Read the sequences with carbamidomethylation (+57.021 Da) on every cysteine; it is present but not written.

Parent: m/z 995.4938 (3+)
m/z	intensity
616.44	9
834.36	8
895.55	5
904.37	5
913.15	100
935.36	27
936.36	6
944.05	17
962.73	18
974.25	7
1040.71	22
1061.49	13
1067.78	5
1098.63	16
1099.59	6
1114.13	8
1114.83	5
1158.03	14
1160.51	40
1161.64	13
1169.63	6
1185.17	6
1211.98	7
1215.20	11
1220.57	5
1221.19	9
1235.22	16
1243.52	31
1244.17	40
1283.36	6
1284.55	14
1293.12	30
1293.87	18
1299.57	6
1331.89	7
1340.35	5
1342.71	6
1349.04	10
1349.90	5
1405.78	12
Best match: VSNVVGDSFRVPSNNENAYTM[Oxidation]AASAVLR - very strong
PTMs: oxidation on M21
Elemental formula: C126H202N38O44S
Monoisotopic mass: 2983.4458 Da
Backbone bonds with an ion: 18 of 27
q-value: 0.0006
Species: Trypanosoma brucei
Observed mass: 2983.460 Da
Fragment ions: {"y6": 616.44, "y8": 834.36, "y25+++": 895.55, "y17++": 913.15, "y9": 935.36, "y9 isotope": 936.36, "b18++": 944.05, "y18++ or y27+++": 962.73, "y19++": 1040.71, "b10": 1061.49, "y10": 1098.63, "y10 isotope": 1099.59, "y20++": 1114.13, "y21++": 1158.03, "b11": 1160.51, "b11 isotope": 1161.64, "y11": 1169.63, "b22++": 1185.17, "y22++": 1215.20, "b23++": 1220.57, "y23++": 1243.52, "y24-NH3++ or y24-H2O++": 1284.55, "y24++": 1293.12, "b25++": 1299.57, "y25++": 1342.71, "b26++": 1349.04, "b27++": 1405.78}

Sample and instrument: The origin of the sample is Trypanosoma brucei. Sample conditions: material: cell lysate; treatment: affinity pull-down with TbUMSBP2 bait; extract: high-salt eluate, SDS-PAGE gel band, tryptic digest. Proteolysis: trypsin. The spectra come from LTQ Orbitrap, and fragmentation was by CID. Low-resolution MS/MS; allow 0.5 m/z on fragment masses.